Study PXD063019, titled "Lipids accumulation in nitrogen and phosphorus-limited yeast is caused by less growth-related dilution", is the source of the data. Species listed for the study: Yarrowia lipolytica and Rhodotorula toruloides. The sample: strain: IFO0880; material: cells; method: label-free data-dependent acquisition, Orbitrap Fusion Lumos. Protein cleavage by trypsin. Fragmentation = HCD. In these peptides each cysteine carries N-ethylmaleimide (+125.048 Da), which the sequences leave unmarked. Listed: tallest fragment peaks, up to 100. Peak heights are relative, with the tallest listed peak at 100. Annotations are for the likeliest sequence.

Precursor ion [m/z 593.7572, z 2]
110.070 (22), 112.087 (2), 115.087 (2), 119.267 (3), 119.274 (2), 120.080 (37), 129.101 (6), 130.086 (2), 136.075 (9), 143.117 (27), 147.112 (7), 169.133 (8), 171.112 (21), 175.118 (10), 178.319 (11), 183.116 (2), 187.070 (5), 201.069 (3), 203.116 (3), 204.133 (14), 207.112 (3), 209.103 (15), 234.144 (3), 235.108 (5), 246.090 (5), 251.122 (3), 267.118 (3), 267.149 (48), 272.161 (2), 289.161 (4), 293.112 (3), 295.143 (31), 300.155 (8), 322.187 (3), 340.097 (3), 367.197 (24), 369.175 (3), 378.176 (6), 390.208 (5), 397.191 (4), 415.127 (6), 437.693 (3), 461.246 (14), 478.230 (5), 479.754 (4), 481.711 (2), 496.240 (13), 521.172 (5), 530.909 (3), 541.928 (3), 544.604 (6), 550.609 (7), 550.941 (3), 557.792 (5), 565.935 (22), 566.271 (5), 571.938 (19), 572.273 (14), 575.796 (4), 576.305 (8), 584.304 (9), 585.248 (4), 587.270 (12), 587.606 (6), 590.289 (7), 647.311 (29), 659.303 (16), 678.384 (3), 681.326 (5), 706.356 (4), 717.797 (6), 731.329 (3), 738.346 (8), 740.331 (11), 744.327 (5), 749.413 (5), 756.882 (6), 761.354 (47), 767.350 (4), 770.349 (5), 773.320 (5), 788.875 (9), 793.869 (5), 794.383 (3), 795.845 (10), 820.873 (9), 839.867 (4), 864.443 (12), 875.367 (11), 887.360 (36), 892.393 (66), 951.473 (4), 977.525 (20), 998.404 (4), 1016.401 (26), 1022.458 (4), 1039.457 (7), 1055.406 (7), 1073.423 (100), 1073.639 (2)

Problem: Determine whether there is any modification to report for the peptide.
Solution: No, nothing to report.

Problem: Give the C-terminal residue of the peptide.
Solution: Lysine, i.e. K.

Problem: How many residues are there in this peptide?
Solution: A total of 9 residues.

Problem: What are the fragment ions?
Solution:
- y1-18, 129.101
- y1-17, 130.086
- imm Y, 136.075
- a2, 143.117
- y1, 147.112
- b2, 171.112
- y2, 204.133
- a3, 272.161
- b3, 300.155
- y3, 367.197
- internal-GEC, 415.127
- y4-18, 478.230
- y4, 496.240
- internal-ECY, 521.172
- precursor-17^2, 585.248
- y5, 659.303
- y6, 887.360
- y7, 1016.401
- y8-18, 1055.406
- y8, 1073.423

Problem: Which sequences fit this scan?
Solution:
- LGECYEYGK [confident]